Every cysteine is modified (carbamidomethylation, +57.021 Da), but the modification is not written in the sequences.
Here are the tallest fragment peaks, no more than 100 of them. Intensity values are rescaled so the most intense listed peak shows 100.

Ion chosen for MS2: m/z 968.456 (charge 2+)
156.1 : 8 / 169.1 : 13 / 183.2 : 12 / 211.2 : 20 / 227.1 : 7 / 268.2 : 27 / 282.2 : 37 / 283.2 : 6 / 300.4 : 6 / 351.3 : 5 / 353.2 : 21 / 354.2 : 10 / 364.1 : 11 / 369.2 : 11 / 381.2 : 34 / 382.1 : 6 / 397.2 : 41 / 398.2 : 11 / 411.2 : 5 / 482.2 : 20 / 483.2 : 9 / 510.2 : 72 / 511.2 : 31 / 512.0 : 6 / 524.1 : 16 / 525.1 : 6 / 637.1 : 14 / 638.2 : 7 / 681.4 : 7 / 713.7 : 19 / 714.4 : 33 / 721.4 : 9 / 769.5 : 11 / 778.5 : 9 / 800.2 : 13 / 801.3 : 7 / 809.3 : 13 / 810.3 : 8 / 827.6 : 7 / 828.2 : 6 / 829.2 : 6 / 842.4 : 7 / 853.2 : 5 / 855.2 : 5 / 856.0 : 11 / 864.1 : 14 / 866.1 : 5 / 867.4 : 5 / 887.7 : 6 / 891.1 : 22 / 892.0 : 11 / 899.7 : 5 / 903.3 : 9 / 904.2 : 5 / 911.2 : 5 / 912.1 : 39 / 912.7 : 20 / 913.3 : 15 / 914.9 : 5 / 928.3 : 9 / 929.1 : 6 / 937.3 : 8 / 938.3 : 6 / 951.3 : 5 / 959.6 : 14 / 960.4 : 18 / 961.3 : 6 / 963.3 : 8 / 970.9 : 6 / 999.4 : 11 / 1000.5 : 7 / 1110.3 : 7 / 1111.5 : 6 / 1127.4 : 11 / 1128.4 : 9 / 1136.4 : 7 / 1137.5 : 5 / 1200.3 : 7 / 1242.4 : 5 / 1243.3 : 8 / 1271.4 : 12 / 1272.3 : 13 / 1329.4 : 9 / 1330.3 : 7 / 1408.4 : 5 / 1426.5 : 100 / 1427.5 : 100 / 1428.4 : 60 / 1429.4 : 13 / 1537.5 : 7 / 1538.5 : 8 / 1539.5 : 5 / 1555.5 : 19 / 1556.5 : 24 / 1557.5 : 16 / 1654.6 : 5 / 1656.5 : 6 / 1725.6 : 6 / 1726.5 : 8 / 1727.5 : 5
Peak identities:
156.1	y1 +H
227.1	y2 +A
364.1	y3 +H
524.1	y4 +C
637.1	y5 +L
800.2	y6 +Y
928.3	y7 +Q
999.4	y8 +A
1127.4	y9 +Q
1242.4	y10 +D
1329.4	y11 +S
1426.5	y12 +P
713.7	y12^2
1555.5	y13 +E
778.5	y13^2
1654.6	y14 +V
1725.6	y15 +A
912.1	y16^2 +P
211.2	b2 +LP
282.2	b3 +A
381.2	b4 +V
510.2	b5 +E
809.3	b8 +PSD
937.3	b9 +Q
1136.4	b11 +AQ
891.1	b16^2
1110.3	y9-NH3
1408.4	y12-H2O
1537.5	y13-H2O
1538.5	y13-NH3
769.5	y13-H2O^2
183.2	a2
353.2	a4
482.2	a5
959.6	precursor-H2O^2
382.1	b4 isotope
511.2	b5 isotope
525.1	y4 isotope
638.2	y5 isotope
801.3	y6 isotope
810.3	b8 isotope
929.1	y7 isotope
938.3	b9 isotope
1000.5	y8 isotope
1111.5	y9-NH3 isotope
1128.4	y9 isotope
1137.5	b11 isotope
1330.3	y11 isotope
1427.5	y12 isotope
1539.5	y13-NH3 isotope
1726.5	y15 isotope
Call: LPAVEPSDQAQYLCHAH - almost certain
Mods: only the fixed ones
Chemical formula: C84H126N24O27S
Calculated monoisotopic mass: 1934.8945 Da
Matched intensity: 60%
Cleavages seen: 16 of 16
Precursor neutral mass: 1934.897 Da
Cleavage: one end was not made by the enzyme
Stretches of unproven order: none

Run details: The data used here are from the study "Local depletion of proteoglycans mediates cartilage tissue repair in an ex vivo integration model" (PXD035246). The sample was taken from Sus scrofa domesticus. The sample: material: articular cartilage explant; medium: SILAC DMEM with 10% dialyzed FBS, heavy arginine and lysine. Protease for the digest: trypsin. MS instrument: Orbitrap Fusion Lumos | fragmentation: HCD. MS2 resolution: low (0.5 m/z tolerance).